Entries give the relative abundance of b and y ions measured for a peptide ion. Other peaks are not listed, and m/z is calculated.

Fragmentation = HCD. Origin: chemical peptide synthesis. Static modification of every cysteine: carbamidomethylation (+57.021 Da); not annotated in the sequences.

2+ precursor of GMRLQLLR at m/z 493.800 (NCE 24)
175.12 100 y1
189.07 8 b2
288.20 9 y2
345.17 18 b3
350.20 7 b6++
399.77 6 y6++
401.29 12 y3
406.74 4 b7++
458.25 4 b4
529.35 16 y4
586.31 11 b5
642.43 32 y5
699.40 21 b6
812.48 67 b7

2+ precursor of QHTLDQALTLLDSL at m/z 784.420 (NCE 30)
132.10 33 y1
219.13 100 y2
266.12 10 b2
334.16 34 y3
397.69 23 b7++
447.24 27 y4
454.24 28 b8++
504.76 70 b9++
560.33 18 y5
561.30 15 b10++
595.28 12 b5
723.34 22 b6
794.38 76 b7
907.46 77 b8
1008.51 75 b9
1121.59 52 b10
1234.68 18 b11

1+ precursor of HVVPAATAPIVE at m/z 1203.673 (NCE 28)
237.13 17 b2
247.13 3 y2
336.20 50 b3
457.27 33 y4
504.29 12 b5
528.30 8 y5
575.33 26 b6
676.38 26 b7
747.41 100 b8
844.47 4 b9
868.48 62 y9
957.55 23 b10
967.55 16 y10
1056.62 42 b11

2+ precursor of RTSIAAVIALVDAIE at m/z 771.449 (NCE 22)
148.06 10 y1
261.14 20 y2
332.18 3 y3
406.75 2 b8++
442.27 16 b9++
447.21 6 y4
458.27 1 b4
498.81 42 b10++
546.28 6 y5
548.35 51 b11++
600.35 4 b6
605.86 63 b12++
641.38 100 b13++
659.36 3 y6
697.92 28 b14++
699.41 12 b7
730.40 4 y7
812.50 12 b8
843.48 4 y8
883.54 10 b9
996.62 13 b10
1095.69 11 b11
1210.72 5 b12
1281.75 18 b13
1394.84 1 b14

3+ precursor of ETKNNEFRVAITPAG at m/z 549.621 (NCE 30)
147.08 4 y2
231.10 2 b2
244.13 100 y3
345.18 7 y4
359.19 1 b3
473.24 3 b4
510.25 2 b8++
559.78 6 b9++
587.81 6 y11++
595.30 32 b10++
651.84 42 b11++
702.37 92 b12++
716.32 2 b6
786.41 2 b14++
1174.62 2 y11
1189.60 2 b10

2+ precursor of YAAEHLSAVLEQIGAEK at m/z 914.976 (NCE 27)
147.11 7 y1
235.11 8 b2
276.16 7 y2
306.14 8 b3
347.19 8 y3
404.21 40 y4
435.19 5 b4
517.30 18 y5
572.25 41 b5
592.80 3 b11++
645.36 15 y6
656.83 7 b12++
685.33 64 b6
697.89 54 y13++
713.37 4 b13++
741.88 4 b14++
762.41 12 y14++
772.36 21 b7
774.40 20 y7
777.40 1 b15++
797.93 34 y15++
833.44 12 y16++
841.92 3 b16++
843.40 17 b8
887.48 33 y8
942.47 31 b9
986.55 27 y9
1055.55 16 b10
1057.59 27 y10
1144.62 100 y11
1184.59 15 b11
1257.70 51 y12
1312.65 18 b12
1394.76 21 y13
1425.74 18 b13
1482.76 4 b14
1523.81 3 y14
1553.80 7 b15
1594.84 3 y15
1682.84 5 b16

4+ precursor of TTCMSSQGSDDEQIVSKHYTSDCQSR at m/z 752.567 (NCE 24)
203.10 14 b2
363.13 6 b3
494.17 2 b4
550.24 2 y4
577.24 2 y9++
581.21 3 b5
651.63 2 y16+++
684.80 5 y11++
737.99 9 y19+++
752.66 100 b20+++
780.68 5 y20+++
790.88 6 y13++
809.69 17 y21+++
838.70 28 y22+++
853.35 4 y7
854.91 2 y14++
882.38 22 y23+++
935.72 42 y24+++
976.94 4 y16++
1077.96 2 b19++
1077.97 2 y18++
1106.48 6 y19++
1257.54 2 y22++

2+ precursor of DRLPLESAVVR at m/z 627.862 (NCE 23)
175.12 8 y1
272.14 7 b2
491.27 3 b9++
531.32 7 y5
570.35 100 y10++
724.40 7 b6
870.50 4 y8
983.59 4 y9
1080.60 9 b10

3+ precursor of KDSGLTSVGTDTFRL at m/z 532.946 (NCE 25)
132.10 8 y1
244.13 3 b2
268.66 2 y4++
288.20 5 y2
301.66 3 b6++
326.18 2 y5++
331.16 2 b3
345.18 6 b7++
376.70 12 y6++
388.18 3 b4
394.71 5 b8++
405.21 11 y7++
423.22 10 b9++
435.27 18 y3
454.75 6 y8++
473.75 5 b10++
498.26 2 y9++
501.27 19 b5
531.26 2 b11++
536.32 36 y4
581.78 5 b12++
602.31 19 b6
651.35 54 y5
689.35 75 b7
733.37 8 b14++
752.39 30 y6
788.41 35 b8
809.42 100 y7
845.44 15 b9
908.48 5 y8
946.48 2 b10
995.52 2 y9

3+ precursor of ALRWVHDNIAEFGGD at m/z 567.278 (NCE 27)
134.04 51 y1
185.13 4 b2
191.07 27 y2
248.09 11 y3
395.16 9 y4
439.74 13 b7++
496.76 22 b8++
553.30 32 b9++
588.82 36 b10++
626.38 4 b5
653.34 100 b11++
726.87 22 b12++
755.38 27 b13++
763.44 6 b6
783.89 22 b14++
878.46 33 b7

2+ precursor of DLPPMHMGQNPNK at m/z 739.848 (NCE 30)
147.11 1 y1
229.12 2 b2
358.21 6 y3
463.22 2 y8++
528.74 2 y9++
577.27 8 y10++
625.79 100 y11++
657.33 4 y6
682.33 4 y12++
788.37 5 y7
925.43 5 y8
1056.47 1 y9
1121.49 2 b10
1153.52 15 y10
1250.58 5 y11

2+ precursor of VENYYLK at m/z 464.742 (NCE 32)
147.11 88 y1
229.12 25 b2
260.20 96 y2
343.16 100 b3
423.26 26 y3
506.22 65 b4
586.32 14 y4
669.29 10 b5
700.37 38 y5
829.41 45 y6